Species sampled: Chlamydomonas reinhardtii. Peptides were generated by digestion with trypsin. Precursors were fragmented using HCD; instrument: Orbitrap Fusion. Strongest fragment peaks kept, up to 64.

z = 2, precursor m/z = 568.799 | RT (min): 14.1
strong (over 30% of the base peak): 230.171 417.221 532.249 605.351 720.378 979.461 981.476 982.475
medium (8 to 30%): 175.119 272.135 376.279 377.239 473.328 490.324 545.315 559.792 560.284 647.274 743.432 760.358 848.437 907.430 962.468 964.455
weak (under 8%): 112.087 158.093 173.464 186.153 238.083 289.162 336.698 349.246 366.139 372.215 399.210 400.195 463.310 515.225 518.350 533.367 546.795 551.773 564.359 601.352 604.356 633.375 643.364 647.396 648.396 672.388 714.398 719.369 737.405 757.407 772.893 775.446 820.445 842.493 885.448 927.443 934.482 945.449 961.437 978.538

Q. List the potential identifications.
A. [+229.1629]-FLDDQNR, probability 0.99

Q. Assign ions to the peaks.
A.
y(1) 175.119
y(2) 289.162
y(3) 417.221
y(4) 532.249
y(5) 647.274
y(6) 760.358
b(1) 377.239
b(2) 490.324
b(3) 605.351
b(4) 720.378
b(5) 848.437
y(1)-NH3 158.093
y(2)-NH3 272.135
y(3)-H2O 399.210
y(3)-NH3 400.195
y(4)-NH3 515.225
b(6)-NH3 945.449
a(1) 349.246
a(5) 820.445
prec-H2O(2+) 559.792
prec-NH3(2+) 560.284
Imm-R-NH3 112.087
tag ion 230.171

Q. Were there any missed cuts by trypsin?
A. None present.

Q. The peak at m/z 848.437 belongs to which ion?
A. The peak at m/z 848.437 belongs to b(5), i.e. the first 5 residues (FLDDQ), charge 1+.

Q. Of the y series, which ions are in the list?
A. y1, y2, y3, y4, y5 and y6.